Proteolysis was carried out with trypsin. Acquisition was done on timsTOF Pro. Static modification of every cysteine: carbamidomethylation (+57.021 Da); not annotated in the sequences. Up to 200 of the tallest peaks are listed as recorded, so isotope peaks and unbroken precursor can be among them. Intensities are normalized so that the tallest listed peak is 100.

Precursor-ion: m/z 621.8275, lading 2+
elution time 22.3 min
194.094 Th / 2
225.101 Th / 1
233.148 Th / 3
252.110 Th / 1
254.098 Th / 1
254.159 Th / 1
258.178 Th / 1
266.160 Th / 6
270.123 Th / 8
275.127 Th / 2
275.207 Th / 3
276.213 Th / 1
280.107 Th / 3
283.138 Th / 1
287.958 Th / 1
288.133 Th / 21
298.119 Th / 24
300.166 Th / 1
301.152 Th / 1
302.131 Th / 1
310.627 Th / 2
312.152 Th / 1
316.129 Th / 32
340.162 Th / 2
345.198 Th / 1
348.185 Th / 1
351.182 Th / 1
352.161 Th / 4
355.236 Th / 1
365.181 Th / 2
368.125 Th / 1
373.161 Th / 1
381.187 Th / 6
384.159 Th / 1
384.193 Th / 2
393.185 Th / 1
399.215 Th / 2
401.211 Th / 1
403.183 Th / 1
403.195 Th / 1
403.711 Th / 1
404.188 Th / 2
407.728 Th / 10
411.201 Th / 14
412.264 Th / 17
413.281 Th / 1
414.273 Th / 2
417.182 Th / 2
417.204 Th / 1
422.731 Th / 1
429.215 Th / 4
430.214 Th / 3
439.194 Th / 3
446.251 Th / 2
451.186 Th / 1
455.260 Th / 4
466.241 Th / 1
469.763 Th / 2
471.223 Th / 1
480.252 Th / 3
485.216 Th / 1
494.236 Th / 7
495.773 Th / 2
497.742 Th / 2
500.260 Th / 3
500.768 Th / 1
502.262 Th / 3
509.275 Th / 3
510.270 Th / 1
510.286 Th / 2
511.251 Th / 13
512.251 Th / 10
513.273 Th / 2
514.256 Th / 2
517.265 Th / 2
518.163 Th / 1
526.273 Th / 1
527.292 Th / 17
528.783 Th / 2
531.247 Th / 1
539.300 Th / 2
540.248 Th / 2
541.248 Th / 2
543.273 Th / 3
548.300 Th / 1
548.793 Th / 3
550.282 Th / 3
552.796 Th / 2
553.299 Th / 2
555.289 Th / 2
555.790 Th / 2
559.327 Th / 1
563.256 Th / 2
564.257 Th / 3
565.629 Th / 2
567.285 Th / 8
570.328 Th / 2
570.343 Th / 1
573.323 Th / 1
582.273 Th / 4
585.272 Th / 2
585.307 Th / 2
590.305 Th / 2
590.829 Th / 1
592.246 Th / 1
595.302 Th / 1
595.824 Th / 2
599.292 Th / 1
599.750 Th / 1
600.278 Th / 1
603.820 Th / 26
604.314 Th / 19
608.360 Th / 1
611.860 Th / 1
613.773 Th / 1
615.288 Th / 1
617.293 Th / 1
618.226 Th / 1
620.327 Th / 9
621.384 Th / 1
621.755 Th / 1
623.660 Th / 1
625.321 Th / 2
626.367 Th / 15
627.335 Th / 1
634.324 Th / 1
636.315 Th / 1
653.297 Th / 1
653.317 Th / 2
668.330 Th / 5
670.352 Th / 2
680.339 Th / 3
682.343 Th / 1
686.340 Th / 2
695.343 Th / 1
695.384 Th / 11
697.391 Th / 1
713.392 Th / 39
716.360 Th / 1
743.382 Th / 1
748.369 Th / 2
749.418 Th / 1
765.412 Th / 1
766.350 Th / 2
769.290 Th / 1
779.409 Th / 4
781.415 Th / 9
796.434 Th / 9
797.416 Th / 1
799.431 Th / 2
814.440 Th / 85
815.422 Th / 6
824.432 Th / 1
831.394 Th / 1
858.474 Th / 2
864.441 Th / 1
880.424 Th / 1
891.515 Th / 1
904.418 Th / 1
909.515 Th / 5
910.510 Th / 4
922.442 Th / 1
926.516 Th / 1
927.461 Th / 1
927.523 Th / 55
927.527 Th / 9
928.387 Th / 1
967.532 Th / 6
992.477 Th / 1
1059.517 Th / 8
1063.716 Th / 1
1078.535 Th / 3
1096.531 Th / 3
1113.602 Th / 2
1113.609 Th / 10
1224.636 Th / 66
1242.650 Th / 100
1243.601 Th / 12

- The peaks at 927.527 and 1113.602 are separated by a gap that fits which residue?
  A gap of 186.075 fits tryptophan (W), residue mass 186.079.

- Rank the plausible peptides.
  #1 EWLTSVDHKK, almost certain, 99%

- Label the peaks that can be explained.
  1242.650: p, 814.440: y7, 713.392: y6, 316.129: b2, 298.119: b2-H2O, 288.133: a2, 412.264: y3, 527.292: y4, 626.367: y5, 411.201: b3-H2O, 695.384: y6-H2O, 407.728: y7²⁺, 927.527: y8, 796.434: y7-H2O, 381.187: int(DHK), 266.160: int(HK), 909.515: y8-H2O, 352.161: int(VDH), 429.215: b3, 455.260: y8-H2O²⁺, 480.252: int(VDHK), 1096.531: b9, 1078.535: b9-H2O, 275.207: y2, 548.793: y9-NH3²⁺, 509.275: y4-H2O, 439.194: int(SVDH), 1113.602: y9, 399.215: y7-NH3²⁺, 258.178: y2-NH3, 797.416: y7-NH3, 831.394: b7, 403.183: int(TSVD), 510.270: y4-NH3, 401.211: a3, 548.300: y9-H2O²⁺, 276.213: y2 M+1, 599.292: b5-H2O, 608.360: y5-H2O, 617.293: b5, 716.360: b6